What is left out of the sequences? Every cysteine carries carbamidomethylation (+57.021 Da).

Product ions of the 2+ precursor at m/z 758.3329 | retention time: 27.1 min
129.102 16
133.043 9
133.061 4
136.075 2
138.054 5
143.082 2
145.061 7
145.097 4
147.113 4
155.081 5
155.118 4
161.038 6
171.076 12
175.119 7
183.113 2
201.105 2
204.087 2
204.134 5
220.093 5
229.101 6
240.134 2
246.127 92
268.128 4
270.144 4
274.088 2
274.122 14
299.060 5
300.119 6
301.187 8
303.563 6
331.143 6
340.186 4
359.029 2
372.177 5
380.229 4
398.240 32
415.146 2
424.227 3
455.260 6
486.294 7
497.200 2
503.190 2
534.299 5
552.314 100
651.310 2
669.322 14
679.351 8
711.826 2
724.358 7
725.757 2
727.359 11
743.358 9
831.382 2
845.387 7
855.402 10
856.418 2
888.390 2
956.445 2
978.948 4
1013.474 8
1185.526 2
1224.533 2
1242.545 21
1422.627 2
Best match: CIGGDGTMGDPGPPGK
Conf.: 99%
Chemical formula: C61H98N18O23S2 | Bonds covered: 12 of 15 | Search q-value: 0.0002 | Protein match: Collagen alpha-6(VI) chain (COL6A6, A6NMZ7) | Location: 1390-1405 | Precursor neutral mass: 1514.651 Da | Residues the ladder does not order: C1-I2, G4-D5, G9-D10
What each peak is: y1-H2O (129.10), a1 (133.04), y1 (147.11), int PG (155.08), y2 (204.13), a2 (246.13), b2 (274.12), y3 (301.19), b3 (331.14), y4-H2O (380.23), y4 (398.24), y5 (455.26), b5 (503.19), y6 (552.31), y8 (724.36), y9 (855.40), y10 (956.45), y11 (1013.47), y13 (1185.53), y14-H2O (1224.53), y14 (1242.55)

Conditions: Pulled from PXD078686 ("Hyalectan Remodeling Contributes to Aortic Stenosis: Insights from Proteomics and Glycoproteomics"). The sample under study is from Homo sapiens. Sample details: material: aortic valve leaflet; extract: 4 M guanidine hydrochloride extract (core matrisome), deglycosylated. The proteins underwent trypsin digestion. MS/MS on Q Exactive HF, fragmentation by HCD.